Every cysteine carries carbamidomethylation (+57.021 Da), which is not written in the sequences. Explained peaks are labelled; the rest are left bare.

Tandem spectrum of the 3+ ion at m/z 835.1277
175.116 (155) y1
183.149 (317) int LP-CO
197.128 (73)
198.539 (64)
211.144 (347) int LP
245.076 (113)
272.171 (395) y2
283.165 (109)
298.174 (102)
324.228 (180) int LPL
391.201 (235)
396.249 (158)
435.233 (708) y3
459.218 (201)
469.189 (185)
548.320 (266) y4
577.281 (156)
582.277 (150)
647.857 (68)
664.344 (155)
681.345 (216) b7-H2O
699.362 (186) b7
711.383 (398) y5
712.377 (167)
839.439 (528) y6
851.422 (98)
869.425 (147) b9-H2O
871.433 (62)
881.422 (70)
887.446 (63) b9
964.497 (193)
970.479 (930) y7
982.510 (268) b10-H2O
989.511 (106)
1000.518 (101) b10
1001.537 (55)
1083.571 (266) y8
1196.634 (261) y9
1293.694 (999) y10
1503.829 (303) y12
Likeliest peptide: SAALDQLSTLPLPLLMQYIYPR
Estimated probability: 99%
Modified residues: none
Theoretical neutral mass: 2502.3556 Da
Mass error: +2.3 ppm
Intensity explained: 74%
Cleavages seen: 13 of 21
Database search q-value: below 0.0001
Measured neutral mass: 2502.361 Da
Order not fixed by the main ion series: S1-L7, S8-T9, P11-L12

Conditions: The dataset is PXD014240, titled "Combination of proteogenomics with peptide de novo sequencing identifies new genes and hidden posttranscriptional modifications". Species: Sordaria macrospora. Conditions of this sample: strain: R19027 (wild type); genotype: wild type; genome: PRJNA391581; material: mycelium; time: 7 days; medium: BMM liquid medium; method: trypsin digestion, pH 8. The proteins underwent trypsin digestion.